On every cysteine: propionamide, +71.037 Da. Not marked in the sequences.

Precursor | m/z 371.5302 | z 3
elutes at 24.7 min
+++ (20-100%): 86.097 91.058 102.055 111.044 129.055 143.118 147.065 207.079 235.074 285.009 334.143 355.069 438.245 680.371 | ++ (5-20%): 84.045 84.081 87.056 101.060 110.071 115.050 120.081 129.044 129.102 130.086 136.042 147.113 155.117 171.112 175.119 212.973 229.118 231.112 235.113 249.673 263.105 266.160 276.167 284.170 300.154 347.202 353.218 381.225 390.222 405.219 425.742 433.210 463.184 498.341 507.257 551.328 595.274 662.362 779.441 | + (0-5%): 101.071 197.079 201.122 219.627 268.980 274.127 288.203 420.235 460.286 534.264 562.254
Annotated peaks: 147.113 is y1 +K; 284.170 is y2 +H; 381.225 is y3 +P; 438.245 is y4 +G; 219.627 is y4++; 551.328 is y5 +L; 276.167 is y5++; 680.371 is y6 +E; 779.441 is y7 +V; 390.222 is y7++; 425.742 is y8++ +A; 507.257 is y9++ +M(+31.99); 263.105 is b2 +VM(+31.99); 334.143 is b3 +A; 433.210 is b4 +V; 562.254 is b5 +E; 129.102 is y1-H2O; 130.086 is y1-NH3; 266.160 is y2-H2O; 420.235 is y4-H2O; 662.362 is y6-H2O; 235.113 is a2; 405.219 is a4; 300.154 is internal AVE; 463.184 is internal M(+31.99)AVE; 84.045 is immonium E-H2O; 84.081 is immonium K-NH3; 86.097 is immonium L/I; 102.055 is immonium E; 110.071 is immonium H
Possible sequences: {"VM(+31.99)AVELGPHK": "fairly high, 90%"}
Modified residues: dioxidation on M2
Elemental formula: C48H81N13O15S
Calculated monoisotopic mass: 1111.5696 Da
Precursor mass error: -0.7 ppm
Matched intensity: 43%
Stretches of unproven order: none

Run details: The sample is from Bos taurus. Experimental condition: strain: German Holstein; material: kidney cortex and medulla; medium: total mixed ration, 15% crude protein. Cleaved with trypsin. Acquisition was done on Q Exactive HF.